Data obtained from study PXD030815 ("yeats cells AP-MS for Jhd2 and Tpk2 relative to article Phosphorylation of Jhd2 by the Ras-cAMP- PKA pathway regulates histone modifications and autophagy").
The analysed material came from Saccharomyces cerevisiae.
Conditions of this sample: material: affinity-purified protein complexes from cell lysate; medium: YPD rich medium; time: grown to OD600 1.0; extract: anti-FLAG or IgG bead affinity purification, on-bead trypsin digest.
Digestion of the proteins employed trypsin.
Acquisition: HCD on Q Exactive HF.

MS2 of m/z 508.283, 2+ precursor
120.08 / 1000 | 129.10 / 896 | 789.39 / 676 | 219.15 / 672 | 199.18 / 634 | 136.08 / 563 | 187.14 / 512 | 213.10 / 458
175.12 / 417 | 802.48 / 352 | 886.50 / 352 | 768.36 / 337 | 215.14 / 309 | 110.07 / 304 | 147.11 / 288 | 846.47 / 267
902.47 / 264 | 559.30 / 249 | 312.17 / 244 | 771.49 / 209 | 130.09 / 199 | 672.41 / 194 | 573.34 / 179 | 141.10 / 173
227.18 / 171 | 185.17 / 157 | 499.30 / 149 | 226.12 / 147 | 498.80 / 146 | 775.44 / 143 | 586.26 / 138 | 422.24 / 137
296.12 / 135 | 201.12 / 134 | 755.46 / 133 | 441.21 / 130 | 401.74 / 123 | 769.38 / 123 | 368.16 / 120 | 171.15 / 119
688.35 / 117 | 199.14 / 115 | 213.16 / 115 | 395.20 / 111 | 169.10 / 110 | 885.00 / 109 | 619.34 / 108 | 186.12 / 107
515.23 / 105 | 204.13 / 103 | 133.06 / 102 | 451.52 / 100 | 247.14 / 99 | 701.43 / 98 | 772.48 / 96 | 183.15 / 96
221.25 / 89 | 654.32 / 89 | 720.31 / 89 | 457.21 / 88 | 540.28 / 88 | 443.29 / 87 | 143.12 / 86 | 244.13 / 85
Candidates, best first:
#1 ILTEHFAGK 99%
Cleavages seen: 7 of 8; Source protein: Threonine--tRNA ligase, cytoplasmic (THS1, P04801); Location: 612-620; Measured neutral mass: 1014.551 Da; Order taken from the database: F6-A7
Fragment matches: [(120.08, "F immonium"), (129.10, "y(1)-18"), (789.39, "y(7)"), (199.18, "a(2)"), (110.07, "H immonium"), (147.11, "y(1)"), (902.47, "y(8)"), (559.30, "y(5)"), (130.09, "y(1)-17"), (227.18, "b(2)"), (422.24, "y(4)"), (368.16, "TEH internal"), (688.35, "y(6)"), (395.20, "y(7)(2+)"), (186.12, "y(2)-18"), (515.23, "TEHF internal"), (204.13, "y(2)")]